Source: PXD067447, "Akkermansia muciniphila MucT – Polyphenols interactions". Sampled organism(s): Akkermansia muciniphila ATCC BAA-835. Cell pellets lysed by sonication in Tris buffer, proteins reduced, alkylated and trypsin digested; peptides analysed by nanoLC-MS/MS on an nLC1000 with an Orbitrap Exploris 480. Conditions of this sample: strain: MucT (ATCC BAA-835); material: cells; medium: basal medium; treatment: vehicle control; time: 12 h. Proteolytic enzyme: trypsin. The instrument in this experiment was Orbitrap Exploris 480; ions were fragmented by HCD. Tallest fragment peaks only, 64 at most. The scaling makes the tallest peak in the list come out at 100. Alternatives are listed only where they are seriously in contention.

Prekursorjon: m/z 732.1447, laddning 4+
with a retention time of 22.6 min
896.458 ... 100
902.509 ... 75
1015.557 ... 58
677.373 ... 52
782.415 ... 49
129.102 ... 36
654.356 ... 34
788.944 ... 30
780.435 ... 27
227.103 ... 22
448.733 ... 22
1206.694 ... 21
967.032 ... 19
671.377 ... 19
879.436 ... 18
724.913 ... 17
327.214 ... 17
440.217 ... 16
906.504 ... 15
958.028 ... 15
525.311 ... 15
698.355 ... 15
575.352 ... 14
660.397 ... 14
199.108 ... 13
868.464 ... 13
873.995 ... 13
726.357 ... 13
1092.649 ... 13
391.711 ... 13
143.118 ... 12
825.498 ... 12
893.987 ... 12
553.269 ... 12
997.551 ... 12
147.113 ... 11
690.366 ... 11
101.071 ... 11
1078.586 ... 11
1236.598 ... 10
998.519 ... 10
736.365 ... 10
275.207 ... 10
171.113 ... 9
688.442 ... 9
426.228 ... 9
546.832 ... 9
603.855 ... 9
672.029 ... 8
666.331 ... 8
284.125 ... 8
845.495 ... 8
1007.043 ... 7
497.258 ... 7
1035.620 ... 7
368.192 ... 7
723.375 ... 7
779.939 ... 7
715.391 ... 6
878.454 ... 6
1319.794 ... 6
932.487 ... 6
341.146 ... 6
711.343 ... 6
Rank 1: AVRPTEQNPEGGIQEINGPIHISNVKK (secure)
Elemental formula: C126H209N39O41 | Error: +1.0 ppm | Explained intensity: 86% | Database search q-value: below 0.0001 | Protein: Large ribosomal subunit protein uL24 (rplX, B2UQM2) | Order not fixed by the main ion series: A1-V2, P4-T5, P19-I20, S23-V25
Annotation: Q immonium = 101.071, y1-18 = 129.102, a2 = 143.118, y1 = 147.113, b2 = 171.113, PT internal = 199.108, PE internal = 227.103, y2 = 275.207, PEG internal = 284.125, b3 = 327.214, NPE internal = 341.146, b7^2 = 391.711, b8-17^2 = 440.217, b8^2 = 448.733, b9^2 = 497.258, b5 = 525.311, y10^2 = 546.832, b10-17^2 = 553.269, y5 = 575.352, y11^2 = 603.855, b6 = 654.356, y12^2 = 660.397, b13-18^2 = 666.331, y19^3 = 677.373, y6 = 688.442, y20^3 = 715.391, y13^2 = 724.913, y14-18^2 = 779.939, y14-17^2 = 780.435, b7 = 782.415, y14^2 = 788.944, y7 = 825.498, y15^2 = 845.495, a8 = 868.464, y16^2 = 873.995, b8-18 = 878.454, b8-17 = 879.436, y17-17^2 = 893.987, b8 = 896.458, y17^2 = 902.509, y18-18^2 = 958.028, y18^2 = 967.032, y19-17^2 = 1007.043, y19^2 = 1015.557, y9 = 1035.620, y10 = 1092.649, y11 = 1206.694, b12 = 1236.598, y12 = 1319.794